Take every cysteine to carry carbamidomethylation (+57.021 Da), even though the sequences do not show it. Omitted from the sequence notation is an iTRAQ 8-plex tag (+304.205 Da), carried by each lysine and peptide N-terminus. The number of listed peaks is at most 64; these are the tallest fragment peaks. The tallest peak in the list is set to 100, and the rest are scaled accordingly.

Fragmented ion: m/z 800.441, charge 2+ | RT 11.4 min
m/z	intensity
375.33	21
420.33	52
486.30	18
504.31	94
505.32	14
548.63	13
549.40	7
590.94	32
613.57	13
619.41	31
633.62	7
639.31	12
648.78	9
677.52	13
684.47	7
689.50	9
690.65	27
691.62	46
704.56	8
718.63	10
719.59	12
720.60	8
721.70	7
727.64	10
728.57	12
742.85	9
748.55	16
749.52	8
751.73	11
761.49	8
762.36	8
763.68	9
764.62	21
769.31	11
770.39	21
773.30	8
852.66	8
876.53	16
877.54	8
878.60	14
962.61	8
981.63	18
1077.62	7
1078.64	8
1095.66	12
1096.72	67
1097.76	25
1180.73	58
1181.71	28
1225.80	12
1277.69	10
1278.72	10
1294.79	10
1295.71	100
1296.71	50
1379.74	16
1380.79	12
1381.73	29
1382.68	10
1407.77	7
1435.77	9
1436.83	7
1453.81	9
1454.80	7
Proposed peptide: DKEDEVTR (75%); alternatively DKEDISER (20%)
The evidence is split between these peptides.
Ion assignments (top candidate):
ion	m/z
y3	375.33
y4	504.31
y5	619.41
y6	748.55
y7	1180.73
y7^2+	590.94
b1	420.33
b2	852.66
b3	981.63
b4	1096.72
b5	1225.80
b5^2+	613.57
b4-H2O	1078.64
b7-H2O	1407.77
b7-H2O^2+	704.56
y4 13C	505.32
y6 13C	749.52
b4 13C	1097.76
y7 13C	1181.71

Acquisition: Source organism: Rattus rattus. Digestion enzyme: trypsin. Instrument and fragmentation method: LTQ Orbitrap Velos, CID. The fragment scans are low resolution (about ±0.5 m/z).